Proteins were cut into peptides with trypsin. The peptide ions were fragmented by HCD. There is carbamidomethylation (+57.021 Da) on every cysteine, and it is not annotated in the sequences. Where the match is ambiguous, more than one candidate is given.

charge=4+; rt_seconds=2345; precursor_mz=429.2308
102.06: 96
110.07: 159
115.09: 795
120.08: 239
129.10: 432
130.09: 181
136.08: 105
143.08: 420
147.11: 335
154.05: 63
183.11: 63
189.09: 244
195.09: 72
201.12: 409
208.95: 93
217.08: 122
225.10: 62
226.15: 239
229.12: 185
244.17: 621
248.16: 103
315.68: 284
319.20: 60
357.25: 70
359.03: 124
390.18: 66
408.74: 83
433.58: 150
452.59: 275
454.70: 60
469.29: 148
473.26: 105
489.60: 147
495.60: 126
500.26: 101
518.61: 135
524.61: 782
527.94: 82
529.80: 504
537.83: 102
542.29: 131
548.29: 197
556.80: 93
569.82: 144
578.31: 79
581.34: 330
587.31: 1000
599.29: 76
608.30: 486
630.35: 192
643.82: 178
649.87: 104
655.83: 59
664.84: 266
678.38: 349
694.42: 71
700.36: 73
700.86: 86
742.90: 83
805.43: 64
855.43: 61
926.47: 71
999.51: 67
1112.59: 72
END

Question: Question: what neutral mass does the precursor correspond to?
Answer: 1712.894 Da, which is the difference m/z − 1.00728 multiplied by 4.

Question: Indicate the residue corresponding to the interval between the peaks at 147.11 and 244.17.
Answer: Gap 97.06: proline (P), residue mass 97.05.

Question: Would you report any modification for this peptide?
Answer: No modifications to list.

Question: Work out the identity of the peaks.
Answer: 147.11 = y1 | 244.17 = y2 | 357.25 = y3 | 469.29 = y8^2 | 537.83 = y9^2 | 581.34 = y10^2 | 649.87 = y11^2 | 433.58 = y11^3 | 678.38 = y12^2 | 452.59 = y12^3 | 742.90 = y13^2 | 495.60 = y13^3 | 524.61 = y14^3 | 548.29 = y15^3 | 143.08 = b2 | 129.10 = y1-H2O | 130.09 = y1-NH3 | 226.15 = y2-H2O | 115.09 = a2 | 189.09 = internal-SE-CO | 195.09 = internal-GH | 201.12 = internal-VE-CO | 217.08 = internal-SE | 225.10 = internal-HS | 229.12 = internal-VE | 694.42 = internal-PRVVEL | 102.06 = immonium E | 110.07 = immonium H

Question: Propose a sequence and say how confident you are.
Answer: AASEGHSHPRVVELPK - secure

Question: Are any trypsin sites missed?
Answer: The count is 1, after R10.

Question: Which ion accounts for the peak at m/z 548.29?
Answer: m/z: 548.29 | Ion: y15^3 | Description: the last 15 residues (ASEGHSHPRVVELPK), charge 3+

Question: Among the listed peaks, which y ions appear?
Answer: y1, y2, y3, y8, y9, y10, y11, y12, y13, y14 and y15.

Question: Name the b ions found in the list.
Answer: b2.